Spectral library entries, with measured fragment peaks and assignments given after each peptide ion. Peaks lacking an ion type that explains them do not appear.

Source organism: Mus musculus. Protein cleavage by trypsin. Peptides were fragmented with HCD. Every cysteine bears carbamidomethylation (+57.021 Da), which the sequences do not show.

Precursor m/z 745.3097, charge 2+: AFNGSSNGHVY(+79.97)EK
BEGIN PEAKS
110.072 ... 17 immonium H
120.081 ... 100 immonium F
129.102 ... 23 y1-H2O
130.086 ... 9 y1-NH3
144.077 ... 3 NG-CO internal
147.113 ... 11 y1
172.072 ... 6 NG internal
191.118 ... 65 a2
195.088 ... 5 GH internal
216.042 ... 6 immonium Y(ph)
219.113 ... 15 b2
237.135 ... 3 HV internal
258.145 ... 7 y2-H2O
262.118 ... 7 FN internal
276.155 ... 3 y2
294.156 ... 4 GHV internal
319.140 ... 2 FNG internal
343.105 ... 4 VY(+79.97) internal
396.162 ... 2 SNGH internal
472.149 ... 2 VY(+79.97)E internal
519.185 ... 17 y3
537.185 ... 3 GHVY(+79.97) internal
618.253 ... 9 y4
755.311 ... 4 y5
812.335 ... 6 y6
1013.407 ... 3 y8
END PEAKS
Posterior probability: 0.99

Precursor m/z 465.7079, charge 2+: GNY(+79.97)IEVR
BEGIN PEAKS
112.087 ... 9 immonium R-NH3
144.077 ... 5 a2
155.045 ... 39 b2-NH3
158.093 ... 30 y1-NH3
172.072 ... 37 b2
175.119 ... 84 y1
216.042 ... 72 immonium Y(ph)
243.134 ... 7 IE internal
257.161 ... 16 y2-NH3
274.187 ... 100 y2
329.126 ... 17 Y(+79.97)I-CO internal
357.121 ... 6 Y(+79.97)I internal
358.079 ... 8 NY(+79.97) internal
385.219 ... 19 y3-H2O
398.075 ... 10 b3-NH3
403.230 ... 58 y3
415.102 ... 21 b3
516.314 ... 27 y4
759.344 ... 21 y5
END PEAKS
Posterior probability: 0.99

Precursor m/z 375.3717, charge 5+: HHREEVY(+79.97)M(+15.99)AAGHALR
BEGIN PEAKS
110.072 ... 100 immonium H
112.087 ... 3 immonium R-NH3
136.076 ... 5 immonium Y
158.093 ... 3 y1-NH3
167.093 ... 6 GH-CO internal
175.119 ... 17 y1
195.088 ... 10 GH internal
209.103 ... 4 HA internal
216.042 ... 46 immonium Y(ph)
248.653 ... 4 y4++
266.125 ... 4 AGH internal
288.203 ... 9 y2
312.682 ... 4 y6++
345.159 ... 5 b5++
359.240 ... 18 y3
394.694 ... 3 b6++
496.299 ... 4 y4
553.320 ... 6 y5
624.358 ... 3 y6
689.309 ... 4 b5
END PEAKS
Posterior probability: 0.99